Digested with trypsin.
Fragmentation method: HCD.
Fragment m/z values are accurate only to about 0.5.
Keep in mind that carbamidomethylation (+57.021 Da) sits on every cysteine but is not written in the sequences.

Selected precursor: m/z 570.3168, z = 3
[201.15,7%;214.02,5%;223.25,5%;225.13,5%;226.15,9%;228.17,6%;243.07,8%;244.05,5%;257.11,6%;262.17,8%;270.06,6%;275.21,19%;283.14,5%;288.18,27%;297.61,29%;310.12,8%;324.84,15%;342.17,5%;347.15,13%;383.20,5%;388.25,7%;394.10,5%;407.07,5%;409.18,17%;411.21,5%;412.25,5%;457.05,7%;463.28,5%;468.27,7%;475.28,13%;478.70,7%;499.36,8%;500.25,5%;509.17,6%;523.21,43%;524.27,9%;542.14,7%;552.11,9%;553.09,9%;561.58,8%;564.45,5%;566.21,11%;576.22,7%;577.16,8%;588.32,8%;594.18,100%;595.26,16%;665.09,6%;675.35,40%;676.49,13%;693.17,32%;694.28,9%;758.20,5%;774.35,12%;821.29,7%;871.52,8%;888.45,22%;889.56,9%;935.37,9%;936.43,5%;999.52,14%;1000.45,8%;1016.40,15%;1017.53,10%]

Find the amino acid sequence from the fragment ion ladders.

Neutral mass 1707.929 Da (precursor m/z 570.3168, 3+).

y fragments, read from the C-terminus, starting with one water and one proton (19.018):
y2 275.21: +256.19 = maybe K/Q + K/Q
y3 388.25: +113.04 = L/I
y4 475.28: +87.03 = S
y5 588.32: +113.04 = L/I
y6 675.35: +87.03 = S
y7 774.35: +99.00 = V
y8 888.45: +114.10 = N
Whole peptide (MH+) minus the last y ion: 820.49 = unidentified residues

b ladder (N-terminus first), start = proton (1.007):
b? 310.12: +309.11 = unidentified residues
b? 409.18: +99.06 = V
b? 523.21: +114.03 = N
b? 693.17: +169.96 = possibly A + V, or G + L/I
b? 821.29: +128.12 = K/Q
b? 935.37: +114.08 = N

So far the sequence reads {309.11}VN{169.96}(K/Q)NVSLSL{256.19}, with masses in place of the unread parts. I and L are not distinguished.

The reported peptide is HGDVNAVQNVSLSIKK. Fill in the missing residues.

HGD weighs 309.107, for the gap of 309.11.
AV weighs 170.106, for the gap of 169.96.
KK weighs 256.190, for the gap of 256.19.
Its calculated mass is 1707.927 Da, and the precursor gives 1707.929.

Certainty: 99%
Matched peaks: [(275.21, "y2"), (388.25, "y3"), (475.28, "y4"), (588.32, "y5"), (675.35, "y6"), (774.35, "y7"), (888.45, "y8"), (310.12, "b3"), (409.18, "b4"), (523.21, "b5"), (262.17, "b5²⁺"), (297.61, "b6²⁺"), (693.17, "b7"), (347.15, "b7²⁺"), (821.29, "b8"), (411.21, "b8²⁺"), (935.37, "b9"), (468.27, "b9²⁺"), (257.11, "y2-H2O"), (999.52, "y9-NH3"), (576.22, "b6-H2O"), (577.16, "b6-NH3"), (566.21, "a6"), (594.18, "b6 or y11²⁺"), (1016.40, "y9 or b10-H2O"), (524.27, "b5 iso1"), (676.49, "y6 iso1"), (694.28, "b7 iso1"), (889.56, "y8 iso1"), (936.43, "b9 iso1"), (1000.45, "y9-NH3 iso1")]